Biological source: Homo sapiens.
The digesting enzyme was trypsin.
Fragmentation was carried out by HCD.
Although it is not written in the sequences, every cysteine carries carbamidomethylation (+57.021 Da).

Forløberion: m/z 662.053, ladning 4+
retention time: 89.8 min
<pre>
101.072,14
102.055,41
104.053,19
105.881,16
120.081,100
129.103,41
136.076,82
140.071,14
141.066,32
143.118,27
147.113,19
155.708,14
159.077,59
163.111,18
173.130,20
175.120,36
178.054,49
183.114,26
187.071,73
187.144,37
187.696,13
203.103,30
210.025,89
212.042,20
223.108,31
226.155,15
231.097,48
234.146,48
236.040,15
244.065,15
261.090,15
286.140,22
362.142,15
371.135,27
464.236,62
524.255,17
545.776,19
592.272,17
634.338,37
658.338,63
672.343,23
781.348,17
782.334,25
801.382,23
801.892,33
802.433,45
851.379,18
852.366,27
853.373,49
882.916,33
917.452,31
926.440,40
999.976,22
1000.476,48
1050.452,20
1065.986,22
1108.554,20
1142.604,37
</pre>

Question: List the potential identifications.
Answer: GEVTEMFSYEESNPKDPAAVTESK
Match confidence: 0.99

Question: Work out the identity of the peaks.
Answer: 102.055 (E immonium) | 104.053 (M immonium) | 120.081 (F immonium) | 129.103 (y1-H2O) | 136.076 (Y immonium) | 147.113 (y1) | 159.077 (a2) | 187.071 (b2) | 203.103 (TE-CO internal) | 226.155 (PK internal) | 231.097 (TE internal) | 234.146 (y2) | 261.090 (EM internal) | 286.140 (b3) | 464.236 (y4) | 634.338 (y6) | 672.343 (y13++) | 801.382 (y15++) | 802.433 (y8) | 882.916 (y16++) | 917.452 (y9) | 926.440 (y17++) | 999.976 (y18++) | 1000.476 (y18++ isotope) | 1142.604 (y11)

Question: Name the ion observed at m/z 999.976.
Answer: That peak, m/z 999.976, is y18++: the last 18 residues (FSYEESNPKDPAAVTESK), charge 2+.

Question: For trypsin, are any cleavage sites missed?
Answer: missed=1; after K15.